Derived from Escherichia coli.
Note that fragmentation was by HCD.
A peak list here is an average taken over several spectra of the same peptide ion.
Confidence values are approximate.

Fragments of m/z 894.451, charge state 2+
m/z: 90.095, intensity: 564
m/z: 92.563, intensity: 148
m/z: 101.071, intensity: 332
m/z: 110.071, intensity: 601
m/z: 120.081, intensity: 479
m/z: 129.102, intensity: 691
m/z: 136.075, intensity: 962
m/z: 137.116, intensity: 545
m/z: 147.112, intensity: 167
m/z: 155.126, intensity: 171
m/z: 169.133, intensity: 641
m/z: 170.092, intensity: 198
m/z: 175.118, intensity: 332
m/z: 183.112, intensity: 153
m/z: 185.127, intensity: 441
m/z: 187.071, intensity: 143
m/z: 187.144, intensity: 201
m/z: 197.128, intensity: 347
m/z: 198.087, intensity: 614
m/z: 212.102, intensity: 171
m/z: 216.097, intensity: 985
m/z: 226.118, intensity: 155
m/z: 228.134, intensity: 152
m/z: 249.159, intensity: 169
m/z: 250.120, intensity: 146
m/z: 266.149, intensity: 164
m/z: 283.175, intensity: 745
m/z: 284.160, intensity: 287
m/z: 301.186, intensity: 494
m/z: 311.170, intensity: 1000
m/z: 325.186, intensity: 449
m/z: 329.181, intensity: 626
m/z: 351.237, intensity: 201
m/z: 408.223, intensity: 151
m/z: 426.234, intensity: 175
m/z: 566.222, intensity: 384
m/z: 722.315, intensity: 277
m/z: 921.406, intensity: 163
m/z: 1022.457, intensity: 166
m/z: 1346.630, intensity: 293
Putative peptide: GGTLIPVQTAQGVSNN(+0.98)CK
Confidence in the match: likely, 70%
Competing matches: GGTLIPVQTAQGVSN(+0.98)NCK (unlikely, 30%)
Protein: Uncharacterized protein YoaF (yoaF, P64493)
Residues: 45-62
Protein's organism: Escherichia coli
Fragment assignments under the best match: 101.07 = Q immonium, 129.10 = y1-H2O, 147.11 = y1, 198.09 = b3-H2O, 216.10 = b3, 250.12 = y2, 301.19 = a4, 311.17 = b4-H2O, 325.19 = PVQ internal, 329.18 = b4, 426.23 = PVQT internal, 566.22 = y5, 722.32 = y7, 921.41 = y9, 1022.46 = y10, 1346.63 = y13